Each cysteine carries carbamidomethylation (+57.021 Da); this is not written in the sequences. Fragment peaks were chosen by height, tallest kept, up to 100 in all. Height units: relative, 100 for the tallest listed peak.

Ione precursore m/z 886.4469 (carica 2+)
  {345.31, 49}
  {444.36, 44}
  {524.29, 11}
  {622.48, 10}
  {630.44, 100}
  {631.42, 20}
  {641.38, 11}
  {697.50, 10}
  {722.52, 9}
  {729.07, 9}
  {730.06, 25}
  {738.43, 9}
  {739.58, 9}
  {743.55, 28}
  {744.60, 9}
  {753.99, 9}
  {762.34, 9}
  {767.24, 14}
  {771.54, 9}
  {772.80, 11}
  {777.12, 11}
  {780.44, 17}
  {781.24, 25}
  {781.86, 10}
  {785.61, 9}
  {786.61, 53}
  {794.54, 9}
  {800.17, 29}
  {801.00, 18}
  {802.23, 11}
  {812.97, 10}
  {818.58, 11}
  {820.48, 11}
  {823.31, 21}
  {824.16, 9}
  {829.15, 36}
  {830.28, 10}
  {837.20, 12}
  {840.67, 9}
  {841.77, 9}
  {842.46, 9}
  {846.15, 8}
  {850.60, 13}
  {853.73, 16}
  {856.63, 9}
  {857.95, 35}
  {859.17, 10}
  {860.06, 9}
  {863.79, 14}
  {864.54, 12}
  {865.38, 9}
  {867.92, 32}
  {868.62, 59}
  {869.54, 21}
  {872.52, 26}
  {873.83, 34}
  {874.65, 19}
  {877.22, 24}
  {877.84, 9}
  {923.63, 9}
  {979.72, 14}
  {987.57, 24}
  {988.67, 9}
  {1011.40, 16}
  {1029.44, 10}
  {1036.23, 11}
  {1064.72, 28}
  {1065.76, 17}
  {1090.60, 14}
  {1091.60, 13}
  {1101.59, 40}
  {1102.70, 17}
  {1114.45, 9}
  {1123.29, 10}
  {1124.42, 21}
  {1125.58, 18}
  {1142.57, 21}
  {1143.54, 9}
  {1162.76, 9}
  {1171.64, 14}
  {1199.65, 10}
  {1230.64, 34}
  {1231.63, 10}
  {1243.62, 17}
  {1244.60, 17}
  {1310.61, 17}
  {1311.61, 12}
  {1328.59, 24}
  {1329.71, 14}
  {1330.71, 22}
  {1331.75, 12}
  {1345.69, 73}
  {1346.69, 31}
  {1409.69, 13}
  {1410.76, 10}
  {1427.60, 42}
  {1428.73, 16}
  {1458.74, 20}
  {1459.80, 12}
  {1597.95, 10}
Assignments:
y3	345.31
y4	444.36
b5-H2O	524.29
y5	630.44
y5 isotope	631.42
y12++	730.06
y6	743.55
y6 isotope	744.60
y13++	786.61
y7	872.52
y8	987.57
y8 isotope	988.67
b9-H2O	1011.40
b9	1029.44
y9	1101.59
y9 isotope	1102.70
b10	1142.57
b10 isotope	1143.54
y10	1230.64
y10 isotope	1231.63
b11-H2O	1310.61
b11	1328.59
b11 isotope	1329.71
y11	1345.69
y11 isotope	1346.69
b12-H2O	1409.69
b12-H2O isotope	1410.76
b12	1427.60
b12 isotope	1428.73
y12	1458.74
y12 isotope	1459.80
b14	1597.95
First choice: EALLDENDELWVGLR (confidence 99%)
PTMs: none
Elemental formula: C78H122N20O27
Calculated monoisotopic mass: 1770.8788 Da
Share of listed intensity explained: 45%
Backbone bonds with an ion: 12 of 14
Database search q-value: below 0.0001
Order not shown by the fragments: E1-A2, G13-L14

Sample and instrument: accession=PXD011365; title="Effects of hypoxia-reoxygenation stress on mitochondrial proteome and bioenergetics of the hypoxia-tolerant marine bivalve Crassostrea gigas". The sample was taken from Magallana gigas. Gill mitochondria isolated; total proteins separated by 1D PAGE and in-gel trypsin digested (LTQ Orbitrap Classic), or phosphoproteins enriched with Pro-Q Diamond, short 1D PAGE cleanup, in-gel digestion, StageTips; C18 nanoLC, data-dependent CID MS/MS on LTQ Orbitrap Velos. Sample details: material: gill mitochondria; extract: phosphoprotein-enriched mitochondrial proteins. Proteins were proteolysed with trypsin. Fragmentation technique: CID. Fragment masses are of low resolution, good to about 0.5 m/z.